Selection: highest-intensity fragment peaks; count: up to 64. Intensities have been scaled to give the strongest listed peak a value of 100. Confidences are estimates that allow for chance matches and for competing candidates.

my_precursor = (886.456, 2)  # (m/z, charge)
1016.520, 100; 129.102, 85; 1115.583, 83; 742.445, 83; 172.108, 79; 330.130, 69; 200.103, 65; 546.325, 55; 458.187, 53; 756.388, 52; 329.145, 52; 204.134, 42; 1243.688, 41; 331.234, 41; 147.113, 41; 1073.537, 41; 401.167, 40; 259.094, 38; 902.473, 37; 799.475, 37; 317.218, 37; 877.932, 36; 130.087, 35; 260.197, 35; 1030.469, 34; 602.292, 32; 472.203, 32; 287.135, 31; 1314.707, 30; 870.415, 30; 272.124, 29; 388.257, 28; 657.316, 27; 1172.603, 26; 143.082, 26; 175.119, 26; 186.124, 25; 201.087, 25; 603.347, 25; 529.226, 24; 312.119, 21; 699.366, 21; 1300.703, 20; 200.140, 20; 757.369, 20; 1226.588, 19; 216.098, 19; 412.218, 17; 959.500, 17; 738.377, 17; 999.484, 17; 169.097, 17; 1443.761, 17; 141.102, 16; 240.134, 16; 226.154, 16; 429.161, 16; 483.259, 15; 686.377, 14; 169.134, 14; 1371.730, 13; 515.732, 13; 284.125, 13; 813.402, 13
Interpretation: [+57.0215]-AAEEAKVNC[+57.0215]PVSQALK (confidence 0.70)
Marked peaks:
y1 +K 147.113
y2 +L 260.197
y3 +A 331.234
y5 +SQ 546.325
y7 +PV 742.445
y8 +C[+57.0215] 902.473
y9 +N 1016.520
y10 +V 1115.583
y11 +K 1243.688
y12 +A 1314.707
y13 +E 1443.761
b2 +[+57.0215]-AA 200.103
b3 +E 329.145
b4 +E 458.187
b5 +A 529.226
b6 +K 657.316
b7 +V 756.388
b9 +NC[+57.0215] 1030.469
b9^2 515.732
b11 +PV 1226.588
b15^2 813.402
y1-H2O 129.102
y1-NH3 130.087
y9-NH3 999.484
b7-H2O 738.377
a2 172.108
prec-NH3^2 877.932
internal AK 200.140
internal AE 201.087
internal SQ 216.098
internal EE 259.094
internal SQA 287.135
internal AEE-H2O 312.119
internal AEE 330.130
internal AEEA 401.167
internal PVSQ 412.218
internal PVSQA 483.259

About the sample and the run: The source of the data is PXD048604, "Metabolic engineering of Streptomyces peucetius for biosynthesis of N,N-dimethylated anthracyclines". The material is from Streptomyces peucetius subsp. caesius. The digest was prepared with trypsin. Recorded with HCD fragmentation (instrument: Q Exactive HF).